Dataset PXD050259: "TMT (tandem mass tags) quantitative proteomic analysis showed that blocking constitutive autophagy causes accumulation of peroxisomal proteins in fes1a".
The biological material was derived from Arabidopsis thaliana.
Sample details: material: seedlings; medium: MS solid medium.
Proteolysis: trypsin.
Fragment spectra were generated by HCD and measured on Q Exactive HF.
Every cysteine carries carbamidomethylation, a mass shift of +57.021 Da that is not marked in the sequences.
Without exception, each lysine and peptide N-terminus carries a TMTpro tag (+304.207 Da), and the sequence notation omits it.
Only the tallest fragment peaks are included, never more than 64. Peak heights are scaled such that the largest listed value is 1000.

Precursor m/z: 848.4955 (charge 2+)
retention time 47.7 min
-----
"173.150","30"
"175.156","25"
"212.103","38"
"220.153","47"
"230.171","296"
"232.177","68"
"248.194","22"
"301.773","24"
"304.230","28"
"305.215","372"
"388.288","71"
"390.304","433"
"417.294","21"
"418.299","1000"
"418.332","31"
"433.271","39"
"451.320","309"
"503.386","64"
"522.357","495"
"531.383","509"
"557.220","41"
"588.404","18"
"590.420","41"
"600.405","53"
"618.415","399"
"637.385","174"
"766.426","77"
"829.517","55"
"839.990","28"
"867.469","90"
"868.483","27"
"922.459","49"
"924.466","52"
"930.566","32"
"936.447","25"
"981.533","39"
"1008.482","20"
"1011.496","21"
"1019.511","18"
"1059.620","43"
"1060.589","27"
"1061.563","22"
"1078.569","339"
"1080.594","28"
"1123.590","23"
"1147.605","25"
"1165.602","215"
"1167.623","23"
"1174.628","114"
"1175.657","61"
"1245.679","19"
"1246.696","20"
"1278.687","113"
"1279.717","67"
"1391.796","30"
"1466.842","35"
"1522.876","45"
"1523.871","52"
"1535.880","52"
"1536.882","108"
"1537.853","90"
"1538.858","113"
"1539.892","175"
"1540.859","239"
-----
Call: IISPNTEDAK
Conf.: 99%
Modified residues: only the fixed ones | Monoisotopic mass: 1694.9700 Da | Error: +3.8 ppm | Measured neutral mass: 1694.976 Da
Peak annotations:
| m/z | ion |
|---|---|
| 212.103 | internal PN |
| 305.215 | tag ion |
| 390.304 | a1 |
| 418.299 | b1 |
| 451.320 | y1 |
| 503.386 | a2 |
| 522.357 | y2 |
| 531.383 | b2 |
| 557.220 | internal PNTED |
| 590.420 | a3 |
| 600.405 | b3-18 |
| 618.415 | b3 |
| 637.385 | y3 |
| 766.426 | y4 |
| 829.517 | b5 |
| 867.469 | y5 |
| 930.566 | b6 |
| 1078.569 | y7 |
| 1165.602 | y8 |
| 1174.628 | b8 |
| 1278.687 | y9 |